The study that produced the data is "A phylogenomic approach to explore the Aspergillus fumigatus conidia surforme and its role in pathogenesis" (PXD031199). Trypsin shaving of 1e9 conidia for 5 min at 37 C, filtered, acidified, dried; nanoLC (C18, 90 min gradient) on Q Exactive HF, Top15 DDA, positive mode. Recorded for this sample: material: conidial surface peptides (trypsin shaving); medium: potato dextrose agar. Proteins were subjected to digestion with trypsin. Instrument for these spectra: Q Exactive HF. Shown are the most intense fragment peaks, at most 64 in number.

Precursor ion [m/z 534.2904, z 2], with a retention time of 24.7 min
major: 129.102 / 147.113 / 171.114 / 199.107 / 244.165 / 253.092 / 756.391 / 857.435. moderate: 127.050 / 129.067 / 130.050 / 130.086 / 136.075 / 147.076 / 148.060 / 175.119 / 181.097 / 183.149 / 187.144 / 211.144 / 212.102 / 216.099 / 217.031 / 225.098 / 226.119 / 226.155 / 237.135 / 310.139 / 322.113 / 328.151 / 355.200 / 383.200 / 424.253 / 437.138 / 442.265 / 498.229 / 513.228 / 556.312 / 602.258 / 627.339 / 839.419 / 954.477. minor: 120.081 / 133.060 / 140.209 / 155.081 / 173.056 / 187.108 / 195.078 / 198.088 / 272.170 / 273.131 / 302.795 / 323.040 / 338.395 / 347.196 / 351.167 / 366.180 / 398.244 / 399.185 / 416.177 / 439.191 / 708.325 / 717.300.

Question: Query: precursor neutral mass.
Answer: The m/z less the proton mass (1.00728), all multiplied by 2, is 1066.566 Da.

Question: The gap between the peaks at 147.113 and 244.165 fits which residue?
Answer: With a residue mass of 97.053, proline (P) matches the gap of 97.052.

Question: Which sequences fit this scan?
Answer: LPTEANPTPK
Confidence: very high
Competing matches: -

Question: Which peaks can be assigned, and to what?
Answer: 129.102 = y1-H2O, 244.165 = y2, 857.435 = y8, 756.391 = y7, 147.113 = y1, 442.265 = y4, 424.253 = y4-H2O, 627.339 = y6, 183.149 = a2, 226.155 = y2-H2O, 556.312 = y5, 211.144 = b2, 513.228 = int(PTEAN), 130.086 = y1-NH3, 954.477 = y9, 328.151 = int(PTE), 839.419 = y8-H2O, 310.139 = int(PTE-H2O), 416.177 = int(TEAN), 399.185 = int(PTEA)

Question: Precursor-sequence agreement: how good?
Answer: A theoretical m/z of 534.2902 puts the error at +0.3 ppm.

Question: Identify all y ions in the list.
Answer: y1, y2, y4, y5, y6, y7, y8 and y9.

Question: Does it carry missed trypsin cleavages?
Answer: No, none.

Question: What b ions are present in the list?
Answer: b2.